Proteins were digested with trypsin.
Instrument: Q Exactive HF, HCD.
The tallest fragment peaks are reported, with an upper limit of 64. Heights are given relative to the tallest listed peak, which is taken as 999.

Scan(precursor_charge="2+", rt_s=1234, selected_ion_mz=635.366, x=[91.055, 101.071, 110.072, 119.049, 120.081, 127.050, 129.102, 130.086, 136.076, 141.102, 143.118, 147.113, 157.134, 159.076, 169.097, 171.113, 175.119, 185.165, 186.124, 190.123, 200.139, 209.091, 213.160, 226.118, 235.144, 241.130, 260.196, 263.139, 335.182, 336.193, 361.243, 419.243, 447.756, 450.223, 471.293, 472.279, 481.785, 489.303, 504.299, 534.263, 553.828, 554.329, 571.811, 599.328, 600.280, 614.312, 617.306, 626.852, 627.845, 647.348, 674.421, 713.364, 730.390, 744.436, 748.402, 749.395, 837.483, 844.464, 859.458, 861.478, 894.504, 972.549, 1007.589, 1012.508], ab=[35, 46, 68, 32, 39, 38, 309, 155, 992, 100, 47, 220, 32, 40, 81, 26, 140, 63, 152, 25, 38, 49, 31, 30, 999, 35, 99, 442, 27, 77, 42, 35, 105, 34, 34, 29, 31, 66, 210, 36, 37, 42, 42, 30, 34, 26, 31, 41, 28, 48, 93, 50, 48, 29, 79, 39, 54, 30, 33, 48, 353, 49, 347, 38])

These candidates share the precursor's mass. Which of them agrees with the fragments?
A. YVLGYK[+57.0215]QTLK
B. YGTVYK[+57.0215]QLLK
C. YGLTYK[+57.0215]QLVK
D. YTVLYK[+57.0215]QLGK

Option: A; peptide: YVLGYK[+57.0215]QTLK.

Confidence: 0.90
Fragment assignments:
235.14: a2
136.08: Y immonium
263.14: b2
894.50: y7
1007.59: y8
129.10: y1-H2O
147.11: y1
504.30: y8²⁺
130.09: y1-NH3
447.76: y7²⁺
260.20: y2
674.42: y5
489.30: y4
185.17: VL-CO internal
837.48: y6
143.12: LG-CO internal
101.07: Q immonium
554.33: y9²⁺ iso1
361.24: y3
626.85: p-NH3²⁺
553.83: y9²⁺
534.26: GYK[+57.0215]Q internal
419.24: y6²⁺
471.29: y4-H2O
213.16: VL internal
472.28: y4-NH3
171.11: LG internal